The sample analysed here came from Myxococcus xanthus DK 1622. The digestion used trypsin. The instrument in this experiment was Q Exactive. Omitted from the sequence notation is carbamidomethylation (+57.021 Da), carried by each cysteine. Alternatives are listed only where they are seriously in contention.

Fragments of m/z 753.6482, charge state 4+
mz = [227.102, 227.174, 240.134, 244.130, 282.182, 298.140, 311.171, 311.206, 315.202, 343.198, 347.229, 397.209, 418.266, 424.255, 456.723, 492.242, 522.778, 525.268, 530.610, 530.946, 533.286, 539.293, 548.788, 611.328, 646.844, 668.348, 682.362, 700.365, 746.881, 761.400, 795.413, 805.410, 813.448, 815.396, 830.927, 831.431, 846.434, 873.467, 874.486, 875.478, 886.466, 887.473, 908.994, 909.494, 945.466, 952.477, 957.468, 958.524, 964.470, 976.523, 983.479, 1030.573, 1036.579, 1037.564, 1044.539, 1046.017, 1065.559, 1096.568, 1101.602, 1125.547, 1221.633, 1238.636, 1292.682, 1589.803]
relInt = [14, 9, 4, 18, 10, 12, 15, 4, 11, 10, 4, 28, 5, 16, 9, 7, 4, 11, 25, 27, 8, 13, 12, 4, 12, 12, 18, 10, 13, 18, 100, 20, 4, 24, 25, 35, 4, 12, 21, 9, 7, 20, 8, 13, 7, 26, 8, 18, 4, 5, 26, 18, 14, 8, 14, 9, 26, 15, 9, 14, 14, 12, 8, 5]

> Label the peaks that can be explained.
  668.348 y6
  805.410 y7 +H
  952.477 y8 +F
  1065.559 y9 +L
  533.286 y9 2+
  1221.633 y11 +GV
  611.328 y11 2+
  1292.682 y12 +A
  646.844 y12 2+
  682.362 y13 2+ +A
  746.881 y14 2+ +E
  1589.803 y15 +P
  795.413 y15 2+
  530.610 y15 3+
  830.927 y16 2+ +A
  887.473 y17 2+ +L
  240.134 b3 +AAP
  311.171 b4 +A
  424.255 b5 +I
  957.468 b10
  1125.547 b12 +PA
  1238.636 b13 +I
  227.102 int PE
  227.174 int IL
  282.182 int PAI
  298.140 int APE
  397.209 int PAID
  525.268 int PEAAGV
  530.946 y15 3+ M+1
  831.431 y16 2+ M+1

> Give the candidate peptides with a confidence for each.
AAPAIDPYTGPAILAPEAAGVLFHEAVGHR - confident, 99%

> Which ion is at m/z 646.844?
It is y12 2+ at m/z 646.844: the last 12 residues (AGVLFHEAVGHR), charge 2+.

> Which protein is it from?
TldD/PmbA family protein (MXAN_2690, Q1D8W6), residues 310 to 339.